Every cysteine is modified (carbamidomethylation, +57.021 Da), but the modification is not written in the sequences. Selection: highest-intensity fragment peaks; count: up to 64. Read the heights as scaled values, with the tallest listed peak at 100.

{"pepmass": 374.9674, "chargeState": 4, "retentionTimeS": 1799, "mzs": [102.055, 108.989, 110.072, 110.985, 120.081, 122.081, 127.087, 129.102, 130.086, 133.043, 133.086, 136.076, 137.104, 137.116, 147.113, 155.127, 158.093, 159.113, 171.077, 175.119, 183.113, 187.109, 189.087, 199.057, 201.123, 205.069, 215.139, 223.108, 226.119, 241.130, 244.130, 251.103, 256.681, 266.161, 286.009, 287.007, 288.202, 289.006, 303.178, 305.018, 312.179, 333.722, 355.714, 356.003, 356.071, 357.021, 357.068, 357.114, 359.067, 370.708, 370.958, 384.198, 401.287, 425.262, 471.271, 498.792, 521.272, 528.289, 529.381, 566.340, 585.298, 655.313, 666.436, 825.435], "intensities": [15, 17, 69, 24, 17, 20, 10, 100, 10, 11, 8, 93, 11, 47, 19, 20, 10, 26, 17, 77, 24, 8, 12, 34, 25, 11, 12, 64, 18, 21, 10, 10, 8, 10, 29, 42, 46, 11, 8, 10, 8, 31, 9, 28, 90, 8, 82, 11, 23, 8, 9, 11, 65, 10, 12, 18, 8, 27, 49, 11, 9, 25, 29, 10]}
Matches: {"KDKEACVHKILR": 0.99}
PTMs: only the fixed ones | Chemical formula: C64H113N21O18S | Intensity explained: 29% | Bond coverage: 7 of 11 | Neutral mass: 1495.840 Da | Stretches of unproven order: K1-D2, K3-E4, A5-V7
Peak identities: 102.055 E immonium, 110.072 H immonium, 133.043 C(cam) immonium, 158.093 y1-NH3, 175.119 y1, 226.119 b2-H2O, 244.130 b2, 256.681 y4-NH3++, 288.202 y2, 333.722 y5++, 370.708 prec-NH3++++, 370.958 prec-NH3++++ 13C, 401.287 y3, 498.792 y8++, 529.381 y4, 666.436 y5

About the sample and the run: This one is from Homo sapiens. The protease used was trypsin. The fragments were produced by HCD.